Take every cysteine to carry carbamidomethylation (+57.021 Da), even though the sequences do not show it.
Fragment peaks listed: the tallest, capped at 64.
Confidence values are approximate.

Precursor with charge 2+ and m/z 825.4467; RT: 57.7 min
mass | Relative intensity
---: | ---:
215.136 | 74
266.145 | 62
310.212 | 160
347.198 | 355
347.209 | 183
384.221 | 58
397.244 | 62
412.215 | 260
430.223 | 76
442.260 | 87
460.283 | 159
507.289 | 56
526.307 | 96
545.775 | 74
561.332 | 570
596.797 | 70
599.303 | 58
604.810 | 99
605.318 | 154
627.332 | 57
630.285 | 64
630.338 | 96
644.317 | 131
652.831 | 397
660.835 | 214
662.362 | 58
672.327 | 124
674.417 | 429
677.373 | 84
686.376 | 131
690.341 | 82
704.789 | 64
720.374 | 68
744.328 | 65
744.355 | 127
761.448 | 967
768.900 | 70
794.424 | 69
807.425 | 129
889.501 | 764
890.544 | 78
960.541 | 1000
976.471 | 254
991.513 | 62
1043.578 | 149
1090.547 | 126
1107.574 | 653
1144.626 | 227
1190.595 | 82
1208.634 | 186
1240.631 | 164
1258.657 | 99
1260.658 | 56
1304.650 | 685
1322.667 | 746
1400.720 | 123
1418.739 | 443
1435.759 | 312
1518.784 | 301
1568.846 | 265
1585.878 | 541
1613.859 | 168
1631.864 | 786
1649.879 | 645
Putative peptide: LTINTM[Oxidation]AQSLTITAR
Conf.: 0.99
Modified residues: oxidation on M6
Formula: C69H124N20O24S
Error: -1.8 ppm
Explained intensity: 68%
Stretches of unproven order: T13-R15
Peak assignments:
y3 347.209
y4 460.283
y5 561.332
y6 674.417
y7 761.448
y8 889.501
y9 960.541
y10 1107.574
y11 1208.634
y11^2+ 604.810
y12 1322.667
y13 1435.759
y14^2+ 768.900
b2 215.136
b4 442.260
b6 690.341
b9 976.471
b11 1190.595
y10-CH4SO 1043.578
y10-NH3 1090.547
y10-NH3^2+ 545.775
y11-CH4SO 1144.626
y12-H2O 1304.650
y12-H2O^2+ 652.831
y13-NH3 1418.739
y14-H2O 1518.784
b3-H2O 310.212
b6-H2O 672.327
b7-NH3 744.355
prec 1649.879
int TINT 430.223

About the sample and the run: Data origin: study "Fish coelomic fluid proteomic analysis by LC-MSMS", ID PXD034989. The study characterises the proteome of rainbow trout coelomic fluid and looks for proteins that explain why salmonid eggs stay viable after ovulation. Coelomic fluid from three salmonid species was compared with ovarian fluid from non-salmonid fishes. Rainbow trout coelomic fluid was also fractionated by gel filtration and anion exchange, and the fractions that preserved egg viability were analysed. The peptides result from digestion with trypsin. The measurements were made on timsTOF Pro.